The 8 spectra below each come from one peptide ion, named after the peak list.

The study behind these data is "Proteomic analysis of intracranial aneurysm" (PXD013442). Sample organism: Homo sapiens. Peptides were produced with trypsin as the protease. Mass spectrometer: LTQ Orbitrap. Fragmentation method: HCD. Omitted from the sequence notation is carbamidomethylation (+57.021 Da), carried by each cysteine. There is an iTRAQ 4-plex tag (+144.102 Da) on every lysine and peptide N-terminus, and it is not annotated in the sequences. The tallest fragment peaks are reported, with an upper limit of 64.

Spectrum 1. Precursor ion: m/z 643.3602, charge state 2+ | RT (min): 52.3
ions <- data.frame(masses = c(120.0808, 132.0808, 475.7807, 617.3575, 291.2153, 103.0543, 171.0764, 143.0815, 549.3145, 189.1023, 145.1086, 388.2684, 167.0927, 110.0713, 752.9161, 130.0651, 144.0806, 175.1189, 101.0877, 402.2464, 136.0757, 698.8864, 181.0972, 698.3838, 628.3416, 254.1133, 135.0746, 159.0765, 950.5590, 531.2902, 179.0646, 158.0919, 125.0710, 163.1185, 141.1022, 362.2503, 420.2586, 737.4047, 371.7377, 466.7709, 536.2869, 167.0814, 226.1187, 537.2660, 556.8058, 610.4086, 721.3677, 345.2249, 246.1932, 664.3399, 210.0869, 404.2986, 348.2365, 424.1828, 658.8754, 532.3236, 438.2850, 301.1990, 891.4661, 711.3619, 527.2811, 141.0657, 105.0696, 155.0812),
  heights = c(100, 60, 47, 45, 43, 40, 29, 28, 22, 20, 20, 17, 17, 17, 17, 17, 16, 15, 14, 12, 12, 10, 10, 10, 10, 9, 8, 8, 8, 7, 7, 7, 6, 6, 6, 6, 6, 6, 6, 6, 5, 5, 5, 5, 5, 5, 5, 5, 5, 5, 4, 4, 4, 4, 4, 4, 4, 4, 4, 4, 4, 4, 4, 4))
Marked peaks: 175.1189 -> y1, 549.3145 -> y4, 664.3399 -> y5, 891.4661 -> y7, 737.4047 -> b5, 158.0919 -> y1-NH3, 110.0713 -> immonium H, 120.0808 -> immonium F, 145.1086 -> whole tag
Best candidate: HINIDQFVR
Chance of being right: 0.99
Cleavages seen: 4 of 8
Source protein: Apolipoprotein B-100 (APOB, P04114)
Protein positions: 2101-2109

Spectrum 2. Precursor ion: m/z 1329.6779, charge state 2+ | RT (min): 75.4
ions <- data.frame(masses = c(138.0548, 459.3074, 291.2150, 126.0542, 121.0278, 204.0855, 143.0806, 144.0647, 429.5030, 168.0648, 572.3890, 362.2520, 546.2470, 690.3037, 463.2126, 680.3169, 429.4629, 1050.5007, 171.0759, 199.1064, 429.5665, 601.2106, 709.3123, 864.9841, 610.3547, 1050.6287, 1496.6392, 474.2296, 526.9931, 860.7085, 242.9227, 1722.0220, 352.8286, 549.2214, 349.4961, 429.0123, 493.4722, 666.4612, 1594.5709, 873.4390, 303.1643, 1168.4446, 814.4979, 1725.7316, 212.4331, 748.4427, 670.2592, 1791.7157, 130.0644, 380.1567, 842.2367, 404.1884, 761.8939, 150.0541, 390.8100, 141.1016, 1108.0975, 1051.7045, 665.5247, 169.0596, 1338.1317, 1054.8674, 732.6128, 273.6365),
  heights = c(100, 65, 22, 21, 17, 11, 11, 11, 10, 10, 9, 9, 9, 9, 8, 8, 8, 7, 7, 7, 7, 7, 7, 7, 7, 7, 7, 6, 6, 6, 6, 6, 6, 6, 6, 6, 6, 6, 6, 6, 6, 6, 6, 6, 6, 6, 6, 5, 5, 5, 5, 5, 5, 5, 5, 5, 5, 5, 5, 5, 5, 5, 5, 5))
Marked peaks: 291.2150 -> y1, 362.2520 -> y2, 459.3074 -> y3, 572.3890 -> y4, 814.4979 -> y7, 463.2126 -> b3, 546.2470 -> b4-H2O, 690.3037 -> b6-H2O
Best candidate: CSATGSPTPTLEWTGGPGGQLPAK
Chance of being right: 0.90
Cleavages seen: 6 of 23
Source protein: Basement membrane-specific heparan sulfate proteoglycan core protein (HSPG2, P98160)
Protein positions: 1887-1910

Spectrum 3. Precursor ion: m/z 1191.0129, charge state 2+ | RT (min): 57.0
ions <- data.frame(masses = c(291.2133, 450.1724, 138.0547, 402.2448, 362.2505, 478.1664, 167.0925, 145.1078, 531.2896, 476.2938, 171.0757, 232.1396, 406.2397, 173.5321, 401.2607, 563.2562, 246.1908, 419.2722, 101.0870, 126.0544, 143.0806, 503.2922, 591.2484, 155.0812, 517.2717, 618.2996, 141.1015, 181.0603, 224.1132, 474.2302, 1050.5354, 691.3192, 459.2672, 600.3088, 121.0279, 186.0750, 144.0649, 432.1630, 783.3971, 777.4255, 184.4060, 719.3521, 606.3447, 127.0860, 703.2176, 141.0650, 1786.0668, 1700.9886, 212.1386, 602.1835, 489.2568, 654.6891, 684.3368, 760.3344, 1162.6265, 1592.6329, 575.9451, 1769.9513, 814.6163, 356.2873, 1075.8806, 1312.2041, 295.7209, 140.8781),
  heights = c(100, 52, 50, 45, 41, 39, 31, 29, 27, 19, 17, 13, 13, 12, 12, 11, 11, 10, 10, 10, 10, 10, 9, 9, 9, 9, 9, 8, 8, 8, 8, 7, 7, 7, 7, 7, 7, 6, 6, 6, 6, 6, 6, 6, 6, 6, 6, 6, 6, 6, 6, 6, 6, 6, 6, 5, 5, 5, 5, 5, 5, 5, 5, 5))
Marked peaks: 291.2133 -> y1, 362.2505 -> y2, 476.2938 -> y3, 783.3971 -> y5, 232.1396 -> b1, 402.2448 -> b3, 531.2896 -> b4, 691.3192 -> b5, 459.2672 -> y3-NH3, 503.2922 -> a4, 145.1078 -> whole tag
Best candidate: SLGECCDVEDSTTCFNAK
Chance of being right: 0.90
Cleavages seen: 8 of 17
Source protein: Vitamin D-binding protein (GC, P02774)
Protein positions: 371-388

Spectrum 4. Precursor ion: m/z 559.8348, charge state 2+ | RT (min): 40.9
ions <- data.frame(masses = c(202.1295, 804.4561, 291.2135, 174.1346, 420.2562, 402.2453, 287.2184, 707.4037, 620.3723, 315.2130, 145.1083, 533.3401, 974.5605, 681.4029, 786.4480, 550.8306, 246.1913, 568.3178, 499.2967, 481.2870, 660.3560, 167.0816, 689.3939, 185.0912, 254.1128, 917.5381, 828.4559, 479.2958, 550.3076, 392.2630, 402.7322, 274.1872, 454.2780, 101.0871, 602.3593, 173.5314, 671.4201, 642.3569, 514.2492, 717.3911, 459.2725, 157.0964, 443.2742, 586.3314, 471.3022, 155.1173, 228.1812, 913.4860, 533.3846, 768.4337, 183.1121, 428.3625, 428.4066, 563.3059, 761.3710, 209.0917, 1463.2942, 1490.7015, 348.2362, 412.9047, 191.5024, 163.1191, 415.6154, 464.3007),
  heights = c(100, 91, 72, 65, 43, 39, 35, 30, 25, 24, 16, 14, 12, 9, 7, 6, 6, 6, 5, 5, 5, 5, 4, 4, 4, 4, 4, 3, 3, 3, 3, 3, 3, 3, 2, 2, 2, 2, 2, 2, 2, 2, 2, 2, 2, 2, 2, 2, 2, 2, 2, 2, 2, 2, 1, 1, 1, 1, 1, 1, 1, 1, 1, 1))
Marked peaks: 291.2135 -> y1, 420.2562 -> y2, 533.3401 -> y3, 620.3723 -> y4, 707.4037 -> y5, 804.4561 -> y6, 402.7322 -> y6++, 917.5381 -> y7, 459.2725 -> y7++, 202.1295 -> b1, 315.2130 -> b2, 499.2967 -> b4, 586.3314 -> b5, 828.4559 -> b7, 274.1872 -> y1-NH3, 402.2453 -> y2-H2O, 602.3593 -> y4-H2O, 689.3939 -> y5-H2O, 786.4480 -> y6-H2O, 481.2870 -> b4-H2O, 568.3178 -> b5-H2O, 681.4029 -> b6-H2O, 174.1346 -> a1, 287.2184 -> a2, 471.3022 -> a4, 550.8306 -> precursor-H2O++, 157.0964 -> int(PS-CO), 167.0816 -> int(PS-H2O), 185.0912 -> int(PS), 514.2492 -> int(PSSIE), 145.1083 -> whole tag
Best candidate: GLPSSIEK
Chance of being right: 0.99
Cleavages seen: 7 of 7
Source protein: Immunoglobulin heavy constant gamma 4 (IGHG4, P01861)
Protein positions: 207-214

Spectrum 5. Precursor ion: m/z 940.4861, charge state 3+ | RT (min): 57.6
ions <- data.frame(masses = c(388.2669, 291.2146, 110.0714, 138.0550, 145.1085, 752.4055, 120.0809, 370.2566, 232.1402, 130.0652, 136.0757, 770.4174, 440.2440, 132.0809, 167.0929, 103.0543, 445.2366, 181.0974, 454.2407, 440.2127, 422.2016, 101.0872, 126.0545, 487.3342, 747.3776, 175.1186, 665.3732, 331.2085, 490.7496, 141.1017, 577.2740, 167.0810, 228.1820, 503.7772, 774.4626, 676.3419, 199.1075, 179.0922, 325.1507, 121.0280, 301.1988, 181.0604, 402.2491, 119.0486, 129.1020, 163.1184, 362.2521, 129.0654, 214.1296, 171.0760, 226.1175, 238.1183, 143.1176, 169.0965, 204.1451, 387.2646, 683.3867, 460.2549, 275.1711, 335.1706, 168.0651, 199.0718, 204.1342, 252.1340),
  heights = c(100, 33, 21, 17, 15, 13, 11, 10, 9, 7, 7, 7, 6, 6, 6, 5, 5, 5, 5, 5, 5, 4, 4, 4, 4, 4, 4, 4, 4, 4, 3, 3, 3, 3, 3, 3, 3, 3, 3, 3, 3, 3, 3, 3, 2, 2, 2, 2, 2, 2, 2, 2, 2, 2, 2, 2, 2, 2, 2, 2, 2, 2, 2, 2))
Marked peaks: 291.2146 -> y1, 388.2669 -> y2, 487.3342 -> y3, 774.4626 -> y5, 232.1402 -> b1, 331.2085 -> b2, 683.3867 -> b6, 770.4174 -> b7, 454.2407 -> b8++, 503.7772 -> b9++, 370.2566 -> y2-H2O, 665.3732 -> b6-H2O, 752.4055 -> b7-H2O, 445.2366 -> b8-H2O++, 204.1451 -> a1, 141.1017 -> int(AP-CO), 169.0965 -> int(AP), 181.0974 -> int(PT-H2O), 199.1075 -> int(PT), 440.2127 -> int(PPSAS), 577.2740 -> int(PPSASH), 110.0714 -> immonium H, 120.0809 -> immonium F, 136.0757 -> immonium Y, 145.1085 -> whole tag
Best candidate: SVPPSASHVAPTETFTYEWTVPK
Chance of being right: 0.90
Cleavages seen: 10 of 22
Source protein: Ceruloplasmin (CP, P00450)
Protein positions: 501-523

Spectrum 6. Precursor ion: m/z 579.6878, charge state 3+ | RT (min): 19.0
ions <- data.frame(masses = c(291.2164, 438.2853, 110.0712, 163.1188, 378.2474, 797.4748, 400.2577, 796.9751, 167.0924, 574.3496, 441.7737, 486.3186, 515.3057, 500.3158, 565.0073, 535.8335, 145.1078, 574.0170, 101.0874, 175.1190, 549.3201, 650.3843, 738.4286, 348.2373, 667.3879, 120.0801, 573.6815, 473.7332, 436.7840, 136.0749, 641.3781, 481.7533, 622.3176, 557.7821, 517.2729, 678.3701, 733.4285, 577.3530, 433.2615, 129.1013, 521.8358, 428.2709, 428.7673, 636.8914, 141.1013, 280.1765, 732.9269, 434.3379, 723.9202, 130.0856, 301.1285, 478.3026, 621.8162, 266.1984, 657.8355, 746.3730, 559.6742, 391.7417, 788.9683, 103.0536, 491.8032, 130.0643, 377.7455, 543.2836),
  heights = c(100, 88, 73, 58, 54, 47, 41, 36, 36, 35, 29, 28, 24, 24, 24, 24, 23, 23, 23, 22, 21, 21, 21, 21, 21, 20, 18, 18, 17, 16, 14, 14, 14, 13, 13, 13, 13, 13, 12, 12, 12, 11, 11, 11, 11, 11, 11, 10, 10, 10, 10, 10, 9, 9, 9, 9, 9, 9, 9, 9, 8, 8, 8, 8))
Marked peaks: 291.2164 -> y1, 438.2853 -> y2, 667.3879 -> y4, 738.4286 -> y5, 400.2577 -> b4++, 500.3158 -> b6++, 535.8335 -> b7++, 650.3843 -> b9++, 723.9202 -> b10++, 549.3201 -> y3-NH3, 391.7417 -> b4-NH3++, 441.7737 -> b5-H2O++, 491.8032 -> b6-NH3++, 577.3530 -> b8-H2O++, 641.3781 -> b9-H2O++, 573.6815 -> precursor-H2O+++, 574.0170 -> precursor-NH3+++, 120.0801 -> immonium F, 574.3496 -> precursor-NH3+++ 13C
Best candidate: KRPETVATQFK
Chance of being right: 0.90
Cleavages seen: 5 of 10
Source protein: Unconventional myosin-Ic (MYO1C, O00159)
Protein positions: 595-605

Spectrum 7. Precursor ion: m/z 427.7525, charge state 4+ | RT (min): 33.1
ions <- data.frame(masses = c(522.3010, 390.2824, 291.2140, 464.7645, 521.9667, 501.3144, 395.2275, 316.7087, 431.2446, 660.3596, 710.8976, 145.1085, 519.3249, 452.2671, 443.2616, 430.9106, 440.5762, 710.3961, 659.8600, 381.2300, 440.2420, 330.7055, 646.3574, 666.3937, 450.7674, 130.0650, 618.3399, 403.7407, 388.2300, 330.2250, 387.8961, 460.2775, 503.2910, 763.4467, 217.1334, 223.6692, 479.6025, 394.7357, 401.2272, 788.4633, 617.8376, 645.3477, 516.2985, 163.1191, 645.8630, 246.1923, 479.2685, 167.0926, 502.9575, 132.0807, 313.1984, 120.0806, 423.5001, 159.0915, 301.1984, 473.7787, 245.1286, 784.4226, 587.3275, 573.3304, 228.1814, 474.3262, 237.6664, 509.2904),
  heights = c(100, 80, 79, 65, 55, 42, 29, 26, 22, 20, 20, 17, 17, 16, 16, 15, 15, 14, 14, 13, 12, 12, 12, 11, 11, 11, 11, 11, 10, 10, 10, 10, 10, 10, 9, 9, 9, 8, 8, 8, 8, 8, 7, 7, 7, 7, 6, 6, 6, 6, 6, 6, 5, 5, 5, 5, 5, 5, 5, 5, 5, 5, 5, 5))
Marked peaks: 291.2140 -> y1, 390.2824 -> y2, 519.3249 -> y3, 666.3937 -> y4, 763.4467 -> y5, 460.2775 -> y6++, 617.8376 -> y8++, 502.9575 -> y9+++, 474.3262 -> b2, 237.6664 -> b2++, 330.7055 -> b3++, 395.2275 -> b4++, 659.8600 -> b8++, 440.2420 -> b8+++, 501.3144 -> y3-H2O, 464.7645 -> b5-NH3++, 423.5001 -> precursor-NH3++++, 217.1334 -> int(PF-CO), 245.1286 -> int(PF), 401.2272 -> int(RPF), 120.0806 -> immonium F, 159.0915 -> immonium W, 145.1085 -> whole tag, 440.5762 -> b8+++ 13C, 503.2910 -> y9+++ 13C, 618.3399 -> y8++ 13C, 660.3596 -> b8++ 13C
Best candidate: GKWERPFEVK
Chance of being right: 0.99
Cleavages seen: 9 of 9
Source protein: Alpha-1-antitrypsin (SERPINA1, P01009)
Protein positions: 216-225

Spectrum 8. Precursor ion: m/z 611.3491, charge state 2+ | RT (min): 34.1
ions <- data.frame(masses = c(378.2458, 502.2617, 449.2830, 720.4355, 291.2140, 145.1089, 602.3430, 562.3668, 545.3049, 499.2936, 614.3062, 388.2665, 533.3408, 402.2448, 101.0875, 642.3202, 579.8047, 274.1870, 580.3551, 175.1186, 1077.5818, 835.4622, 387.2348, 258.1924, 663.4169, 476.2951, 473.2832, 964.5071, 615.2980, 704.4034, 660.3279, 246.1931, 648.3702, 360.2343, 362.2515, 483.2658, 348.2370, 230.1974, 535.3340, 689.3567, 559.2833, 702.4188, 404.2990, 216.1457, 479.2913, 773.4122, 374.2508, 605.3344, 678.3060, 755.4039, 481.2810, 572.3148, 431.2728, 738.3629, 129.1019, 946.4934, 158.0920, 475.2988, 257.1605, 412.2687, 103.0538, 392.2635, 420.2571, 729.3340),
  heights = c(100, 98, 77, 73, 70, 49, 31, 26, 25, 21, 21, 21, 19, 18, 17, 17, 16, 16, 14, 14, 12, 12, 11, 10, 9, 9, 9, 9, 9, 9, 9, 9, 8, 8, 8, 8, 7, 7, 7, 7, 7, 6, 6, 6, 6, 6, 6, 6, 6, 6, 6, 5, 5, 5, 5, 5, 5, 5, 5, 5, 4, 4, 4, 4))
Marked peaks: 291.2140 -> y1, 378.2458 -> y2, 449.2830 -> y3, 562.3668 -> y4, 663.4169 -> y5, 720.4355 -> y6, 835.4622 -> y7, 964.5071 -> y8, 258.1924 -> b1, 387.2348 -> b2, 502.2617 -> b3, 559.2833 -> b4, 660.3279 -> b5, 773.4122 -> b6, 274.1870 -> y1-NH3, 360.2343 -> y2-H2O, 431.2728 -> y3-H2O, 702.4188 -> y6-H2O, 946.4934 -> y8-H2O, 642.3202 -> b5-H2O, 755.4039 -> b6-H2O, 230.1974 -> a1, 602.3430 -> precursor-H2O++, 145.1089 -> whole tag
Best candidate: IEDGTLASK
Chance of being right: 0.99
Cleavages seen: 8 of 8
Source protein: Apolipoprotein B-100 (APOB, P04114)
Protein positions: 3936-3944